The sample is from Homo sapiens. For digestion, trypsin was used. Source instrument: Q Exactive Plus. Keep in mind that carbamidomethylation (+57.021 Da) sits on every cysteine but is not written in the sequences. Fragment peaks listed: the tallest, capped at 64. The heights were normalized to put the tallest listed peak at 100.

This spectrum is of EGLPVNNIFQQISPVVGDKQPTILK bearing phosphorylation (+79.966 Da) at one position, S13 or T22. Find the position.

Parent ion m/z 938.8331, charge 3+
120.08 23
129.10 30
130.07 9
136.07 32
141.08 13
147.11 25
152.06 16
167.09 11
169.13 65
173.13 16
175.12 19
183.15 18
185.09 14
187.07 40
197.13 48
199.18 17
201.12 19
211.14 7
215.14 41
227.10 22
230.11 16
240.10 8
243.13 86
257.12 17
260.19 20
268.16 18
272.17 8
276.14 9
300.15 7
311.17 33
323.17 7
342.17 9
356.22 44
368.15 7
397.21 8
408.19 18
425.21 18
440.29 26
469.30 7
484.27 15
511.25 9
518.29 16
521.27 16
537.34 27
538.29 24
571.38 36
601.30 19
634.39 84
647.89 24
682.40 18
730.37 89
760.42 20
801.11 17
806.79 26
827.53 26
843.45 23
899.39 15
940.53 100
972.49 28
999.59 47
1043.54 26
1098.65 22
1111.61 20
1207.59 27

EGLPVNNIFQQIS(ph)PVVGDKQPTILK, modified at S13. The modification must be on S13, not on T22, to fit y5 at 571.38, y7 at 827.53 and y9 at 999.59.

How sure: 0.99
Assignments: 147.11 -> y1 +K | 260.19 -> y2 +L | 571.38 -> y5 +PTI | 827.53 -> y7 +KQ | 999.59 -> y9 +GD | 1098.65 -> y10 +V | 647.89 -> y12^2+ +PV | 187.07 -> b2 +EG | 300.15 -> b3 +L | 397.21 -> b4 +P | 129.10 -> y1-H2O | 682.40 -> y13-H3PO4^2+ | 843.45 -> y15-NH3^2+ | 940.53 -> y17-H3PO4^2+ | 268.16 -> internal GLP | 311.17 -> internal PVN | 342.17 -> internal NNI | 425.21 -> internal PVNN | 538.29 -> internal PVNNI | 120.08 -> Imm-F